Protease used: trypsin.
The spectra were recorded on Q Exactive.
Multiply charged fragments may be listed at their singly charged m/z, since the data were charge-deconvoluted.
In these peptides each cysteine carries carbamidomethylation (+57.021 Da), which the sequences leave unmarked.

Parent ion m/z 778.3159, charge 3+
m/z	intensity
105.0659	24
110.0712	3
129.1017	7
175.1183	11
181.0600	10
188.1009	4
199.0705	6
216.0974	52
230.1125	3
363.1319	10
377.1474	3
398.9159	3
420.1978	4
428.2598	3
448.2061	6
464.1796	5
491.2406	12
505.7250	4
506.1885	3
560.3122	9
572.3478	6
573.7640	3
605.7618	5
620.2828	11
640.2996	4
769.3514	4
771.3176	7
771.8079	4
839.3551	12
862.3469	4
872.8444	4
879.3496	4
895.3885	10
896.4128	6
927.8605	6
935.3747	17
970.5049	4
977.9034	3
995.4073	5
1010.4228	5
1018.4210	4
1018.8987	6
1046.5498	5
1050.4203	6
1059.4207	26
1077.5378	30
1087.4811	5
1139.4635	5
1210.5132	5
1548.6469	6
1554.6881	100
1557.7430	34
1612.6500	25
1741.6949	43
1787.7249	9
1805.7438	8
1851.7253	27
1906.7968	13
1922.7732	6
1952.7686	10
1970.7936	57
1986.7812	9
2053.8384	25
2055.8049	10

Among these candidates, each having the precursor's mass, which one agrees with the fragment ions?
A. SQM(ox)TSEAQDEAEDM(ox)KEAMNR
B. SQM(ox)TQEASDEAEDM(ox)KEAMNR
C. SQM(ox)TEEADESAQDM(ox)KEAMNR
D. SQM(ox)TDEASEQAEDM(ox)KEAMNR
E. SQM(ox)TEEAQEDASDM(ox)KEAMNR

The answer is B.

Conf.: very strong
Labelled peaks:
175.1183	y1
188.1009	a2
199.0705	b2-NH3
216.0974	b2
230.1125	int(TQ)
363.1319	b3
377.1474	int(QM(ox)T)
420.1978	y3
448.2061	y7^2
464.1796	b4
491.2406	y4
505.7250	y8^2
506.1885	int(M(ox)TQE)
573.7640	y10-CH4SO^2
605.7618	y10^2
620.2828	y5
771.3176	y13^2
771.8079	y13^2 M+1
879.3496	b8
935.3747	y16^2
1010.4228	y8
1050.4203	y18-H2O^2
1059.4207	y18^2
1139.4635	y9
1210.5132	y10
1548.6469	y14-CH4SO
1612.6500	y14
1741.6949	y15
1805.7438	y16-CH4SO
1851.7253	y16-H2O
1906.7968	y17-CH4SO
1952.7686	y17-H2O
1970.7936	y17
2053.8384	y18-CH4SO